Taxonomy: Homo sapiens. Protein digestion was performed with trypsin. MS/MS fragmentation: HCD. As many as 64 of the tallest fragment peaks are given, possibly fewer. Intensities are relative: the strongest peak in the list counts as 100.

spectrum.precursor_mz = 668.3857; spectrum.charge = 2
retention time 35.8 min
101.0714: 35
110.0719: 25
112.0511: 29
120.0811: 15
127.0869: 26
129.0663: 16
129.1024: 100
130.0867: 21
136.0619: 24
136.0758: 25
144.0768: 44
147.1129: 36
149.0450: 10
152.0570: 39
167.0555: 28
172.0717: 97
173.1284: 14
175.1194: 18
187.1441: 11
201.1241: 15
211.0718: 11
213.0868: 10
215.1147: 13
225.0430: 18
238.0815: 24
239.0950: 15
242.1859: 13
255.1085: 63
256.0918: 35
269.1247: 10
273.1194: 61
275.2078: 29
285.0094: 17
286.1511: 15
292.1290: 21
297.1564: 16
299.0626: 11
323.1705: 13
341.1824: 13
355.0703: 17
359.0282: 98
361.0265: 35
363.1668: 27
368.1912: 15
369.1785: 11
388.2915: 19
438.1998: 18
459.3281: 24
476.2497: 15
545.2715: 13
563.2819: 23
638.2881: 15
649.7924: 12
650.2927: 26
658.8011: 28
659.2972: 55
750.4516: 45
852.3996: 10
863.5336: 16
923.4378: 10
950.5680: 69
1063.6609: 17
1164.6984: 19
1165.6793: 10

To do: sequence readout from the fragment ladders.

The precursor ion (m/z 668.3857, charge 2+) has a neutral mass of 1334.757 Da.

The y series is read from the C-terminus and starts from water plus a proton (19.018):
y1 147.1129: +128.0951 = K
y2 275.2078: +128.0949 = K
y3 388.2915: +113.0837 = L/I
y4 459.3281: +71.0366 = A
y6 750.4516: +291.1235 = a gap that fits Q + Y (order open)
y7 863.5336: +113.0820 = L/I
y8 950.5680: +87.0344 = S
y9 1063.6609: +113.0929 = L/I
y10 1164.6984: +101.0375 = T
Going from the last y ion to the whole peptide (MH+): 171.07 = a gap that fits G + N (order open)

b series (read from the N-terminus; start 1.007, a proton):
b ion 172.0717: +171.0644 = a gap that fits G + N (order open)
b ion 273.1194: +101.0477 = T

From these steps alone: [gap 171.0644]TLSL[gap 291.1235]ALKK. Any L could be I.

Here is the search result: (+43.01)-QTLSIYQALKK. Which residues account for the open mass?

171.0644: (+43.01)-Q, 171.064 by calculation
291.1235: YQ, 291.122 by calculation
Peptide mass: 1334.756 Da (calculated).

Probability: 99%
Peak assignments:
  129.1024 y_1-H2O
  172.0717 b_1
  950.5680 y_8
  255.1085 b_2-H2O
  273.1194 b_2
  750.4516 y_6
  144.0768 a_1
  147.1129 y_1
  101.0714 imm. Q
  256.0918 b_2-NH3
  275.2078 y_2
  363.1668 internal YQA
  136.0758 imm. Y
  459.3281 y_4
  130.0867 y_1-NH3
  1164.6984 y_10
  388.2915 y_3
  1063.6609 y_9
  863.5336 y_7
  476.2497 internal IYQA
  368.1912 b_3-H2O
  369.1785 b_3-NH3